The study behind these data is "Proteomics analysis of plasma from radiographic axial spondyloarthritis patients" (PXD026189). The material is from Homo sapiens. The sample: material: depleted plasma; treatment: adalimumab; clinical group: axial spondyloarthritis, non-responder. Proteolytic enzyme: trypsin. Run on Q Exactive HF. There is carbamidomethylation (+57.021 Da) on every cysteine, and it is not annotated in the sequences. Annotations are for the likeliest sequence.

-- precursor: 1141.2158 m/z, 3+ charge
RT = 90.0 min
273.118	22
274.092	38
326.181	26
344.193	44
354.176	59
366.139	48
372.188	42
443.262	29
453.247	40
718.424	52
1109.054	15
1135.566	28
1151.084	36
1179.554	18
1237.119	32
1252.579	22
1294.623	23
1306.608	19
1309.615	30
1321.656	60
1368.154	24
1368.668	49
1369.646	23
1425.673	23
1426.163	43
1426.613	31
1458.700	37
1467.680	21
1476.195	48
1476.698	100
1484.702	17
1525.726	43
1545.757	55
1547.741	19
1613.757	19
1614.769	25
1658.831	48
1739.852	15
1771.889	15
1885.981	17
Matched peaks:
  718.424 y6
  1321.656 y12
  1458.700 y13
  1545.757 y14
  1658.831 y15
  1771.889 y16
  1151.084 y21^2
  1237.119 y23^2
  1294.623 y24^2
  1368.154 y25^2
  1425.673 y26^2
  1476.195 y27^2
  1525.726 y28^2
  273.118 b4
  372.188 b5
  1467.680 y27-17^2
  354.176 b5-18
  453.247 b6-18
  344.193 a5
  1426.163 y26^2 isotope
  1476.698 y27^2 isotope
Top candidate: GTGGVVTDFDGDGMLDLILSHGESMAQPLSVFR
How sure: 90%
Mods: none; Molecular formula: C148H233N39O50S2; Calculated mass: 3420.6330 Da; Share of listed intensity explained: 64%; Neutral mass: 3420.626 Da